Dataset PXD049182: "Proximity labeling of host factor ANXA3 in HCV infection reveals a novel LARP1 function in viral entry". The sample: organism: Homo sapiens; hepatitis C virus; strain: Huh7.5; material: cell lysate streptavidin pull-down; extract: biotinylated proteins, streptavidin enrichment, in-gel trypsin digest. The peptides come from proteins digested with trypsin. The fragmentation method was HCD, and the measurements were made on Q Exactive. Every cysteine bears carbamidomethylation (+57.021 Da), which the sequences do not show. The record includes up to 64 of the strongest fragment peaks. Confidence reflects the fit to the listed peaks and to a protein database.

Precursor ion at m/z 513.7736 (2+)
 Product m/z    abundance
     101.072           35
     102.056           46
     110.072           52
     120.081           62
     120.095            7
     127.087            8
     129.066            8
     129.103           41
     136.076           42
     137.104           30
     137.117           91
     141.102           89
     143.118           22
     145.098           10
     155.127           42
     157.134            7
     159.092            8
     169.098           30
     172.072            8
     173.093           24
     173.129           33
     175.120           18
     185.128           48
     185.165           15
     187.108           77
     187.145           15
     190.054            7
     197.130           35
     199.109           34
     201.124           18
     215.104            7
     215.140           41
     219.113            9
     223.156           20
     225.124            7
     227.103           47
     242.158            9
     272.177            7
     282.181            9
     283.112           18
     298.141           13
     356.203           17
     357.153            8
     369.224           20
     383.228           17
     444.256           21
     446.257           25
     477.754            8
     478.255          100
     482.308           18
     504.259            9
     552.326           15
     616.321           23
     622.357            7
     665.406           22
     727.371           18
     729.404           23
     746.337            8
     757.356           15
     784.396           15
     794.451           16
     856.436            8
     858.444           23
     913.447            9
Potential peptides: {"APEIM[+15.9949]LNSK[+8.0142]": "high"}
PTMs: oxidation on M5 and a heavy SILAC label on K9
Molecular formula: C37[13C]6H75N9[15N]2O15S
Intensity explained: 37%
Bonds covered: 7 of 8
Order taken from the database: M5-L6
Fragment annotation: 478.26 is y8²⁺; 137.12 is y1-H2O; 141.10 is a2; 102.06 is immonium E; 155.13 is y1; 169.10 is b2; 446.26 is y8-CH4SO²⁺; 858.44 is y7; 616.32 is y5; 729.40 is y6; 665.41 is y6-CH4SO; 356.20 is y3; 794.45 is y7-CH4SO; 552.33 is y5-CH4SO; 298.14 is b3; 242.16 is y2